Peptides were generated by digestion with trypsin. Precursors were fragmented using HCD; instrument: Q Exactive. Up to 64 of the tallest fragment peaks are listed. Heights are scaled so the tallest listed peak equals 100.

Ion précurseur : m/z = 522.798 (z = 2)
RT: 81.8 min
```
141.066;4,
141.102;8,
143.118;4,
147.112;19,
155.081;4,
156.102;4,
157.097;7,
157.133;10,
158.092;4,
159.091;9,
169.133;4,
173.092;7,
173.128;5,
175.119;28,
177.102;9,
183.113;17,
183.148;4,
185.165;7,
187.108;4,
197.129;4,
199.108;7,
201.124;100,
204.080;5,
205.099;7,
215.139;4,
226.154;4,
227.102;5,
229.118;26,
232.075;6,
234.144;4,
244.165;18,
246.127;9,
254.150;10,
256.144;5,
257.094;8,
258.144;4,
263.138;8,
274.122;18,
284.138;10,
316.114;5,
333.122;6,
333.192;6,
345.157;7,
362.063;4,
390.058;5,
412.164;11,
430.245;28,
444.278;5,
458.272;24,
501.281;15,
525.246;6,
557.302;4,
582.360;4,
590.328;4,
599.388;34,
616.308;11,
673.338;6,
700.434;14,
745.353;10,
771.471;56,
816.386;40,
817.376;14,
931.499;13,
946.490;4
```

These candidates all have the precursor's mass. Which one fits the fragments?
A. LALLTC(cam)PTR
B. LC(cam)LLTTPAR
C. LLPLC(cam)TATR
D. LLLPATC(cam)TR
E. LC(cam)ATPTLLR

E

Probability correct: 99%
Ion assignments:
mz,ion
771.471,y7
599.388,y5
175.119,y1
274.122,b2
700.434,y6
931.499,y8
246.127,a2
345.157,b3
333.122,C(cam)AT internal
525.246,b5-18
158.092,y1-17
582.360,y5-17
Probable second peptide in the scan: DLAEDAPWK/2 at m/z 522.75, with y1 147.112, b2 229.118, y2 333.192, y3 430.245, y4 501.281, y5 616.308, y6 745.353, y7 816.386